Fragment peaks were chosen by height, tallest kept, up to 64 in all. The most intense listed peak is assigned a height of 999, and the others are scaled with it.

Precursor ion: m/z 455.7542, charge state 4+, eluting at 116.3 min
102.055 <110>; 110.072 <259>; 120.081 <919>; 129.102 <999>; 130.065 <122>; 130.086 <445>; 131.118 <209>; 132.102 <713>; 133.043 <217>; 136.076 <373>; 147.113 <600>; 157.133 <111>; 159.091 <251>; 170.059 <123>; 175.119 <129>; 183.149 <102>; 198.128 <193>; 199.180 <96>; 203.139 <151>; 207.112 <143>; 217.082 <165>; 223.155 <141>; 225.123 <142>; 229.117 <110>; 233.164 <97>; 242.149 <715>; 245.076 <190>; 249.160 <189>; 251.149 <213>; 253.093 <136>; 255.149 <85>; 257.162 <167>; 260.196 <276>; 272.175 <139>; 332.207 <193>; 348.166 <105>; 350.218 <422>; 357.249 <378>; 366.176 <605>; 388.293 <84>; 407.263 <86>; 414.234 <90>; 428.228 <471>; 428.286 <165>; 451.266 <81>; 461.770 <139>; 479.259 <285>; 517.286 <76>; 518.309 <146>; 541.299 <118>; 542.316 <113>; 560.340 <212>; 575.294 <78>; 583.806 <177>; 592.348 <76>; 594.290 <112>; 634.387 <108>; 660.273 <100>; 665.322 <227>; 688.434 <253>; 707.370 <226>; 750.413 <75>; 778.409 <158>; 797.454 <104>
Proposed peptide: LQWLLDESFKGDKIK (0.99)
Mods: none; Monoisotopic mass: 1818.9880 Da; From protein: Endoplasmic reticulum aminopeptidase 1 (ERAP1, Q9NZ08); Organism: Homo sapiens
Ion assignments: {"immonium E": 102.055, "immonium F": 120.081, "y1-H2O": 129.102, "y1-NH3": 130.086, "y1": 147.113, "immonium W": 159.091, "b2-NH3": 225.123, "b2": 242.149, "y2": 260.196, "y3": 388.293, "int(GDKI)": 414.234, "b3": 428.228, "y8^2+": 461.770, "y9-H2O^2+": 517.286, "y5": 560.340, "y10-NH3^2+": 575.294, "y10^2+": 583.806, "y6": 688.434}

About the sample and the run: The sample was sourced from Homo sapiens. Conditions of this sample: material: peripheral blood mononuclear cells; treatment: inflammatory stimulation; extract: cytoplasmic protein fraction; method: Q Exactive, shotgun LC-MS/MS. The protease used was trypsin. Fragmented using HCD.